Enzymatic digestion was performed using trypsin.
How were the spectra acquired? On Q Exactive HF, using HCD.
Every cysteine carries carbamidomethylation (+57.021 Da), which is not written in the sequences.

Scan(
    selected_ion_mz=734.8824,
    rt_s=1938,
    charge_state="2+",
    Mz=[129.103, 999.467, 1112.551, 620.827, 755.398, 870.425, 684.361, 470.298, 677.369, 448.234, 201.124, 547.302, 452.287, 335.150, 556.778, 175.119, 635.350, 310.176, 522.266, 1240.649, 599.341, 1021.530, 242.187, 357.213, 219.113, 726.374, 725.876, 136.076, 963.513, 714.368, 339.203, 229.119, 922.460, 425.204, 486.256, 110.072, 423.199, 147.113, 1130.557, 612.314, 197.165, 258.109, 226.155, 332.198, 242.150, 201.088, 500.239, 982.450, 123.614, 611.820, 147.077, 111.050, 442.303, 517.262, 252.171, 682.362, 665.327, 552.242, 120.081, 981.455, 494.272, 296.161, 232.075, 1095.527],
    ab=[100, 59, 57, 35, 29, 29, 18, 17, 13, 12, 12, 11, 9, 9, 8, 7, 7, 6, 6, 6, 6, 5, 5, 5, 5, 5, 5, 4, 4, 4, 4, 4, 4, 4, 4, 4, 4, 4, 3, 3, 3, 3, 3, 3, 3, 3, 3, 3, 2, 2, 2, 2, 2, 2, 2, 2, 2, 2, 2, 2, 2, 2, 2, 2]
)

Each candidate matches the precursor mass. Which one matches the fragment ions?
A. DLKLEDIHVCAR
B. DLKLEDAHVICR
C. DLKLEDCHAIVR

B fits best. b and y ions matched in the spectrum: 16 for A, 21 for B and 15 for C.

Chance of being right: 0.99
Fragment annotation:
- 110.07: Imm-H
- 175.12: y1
- 201.12: a2
- 229.12: b2
- 242.19: internal LK
- 335.15: y2
- 339.20: b3-H2O
- 357.21: b3
- 423.20: internal DAHV
- 442.30: a4
- 448.23: y3
- 452.29: b4-H2O
- 470.30: b4
- 486.26: internal KLED
- 500.24: y8++
- 547.30: y4
- 556.78: y9++
- 599.34: b5
- 611.82: y10-H2O++
- 612.31: y10-NH3++
- 620.83: y10++
- 677.37: y11++
- 684.36: y5
- 714.37: b6
- 725.88: precursor-H2O++
- 726.37: precursor-NH3++
- 755.40: y6
- 870.43: y7
- 922.46: b8
- 981.46: y8-H2O
- 982.45: y8-NH3
- 999.47: y8
- 1021.53: b9
- 1095.53: y9-NH3
- 1112.55: y9
- 1240.65: y10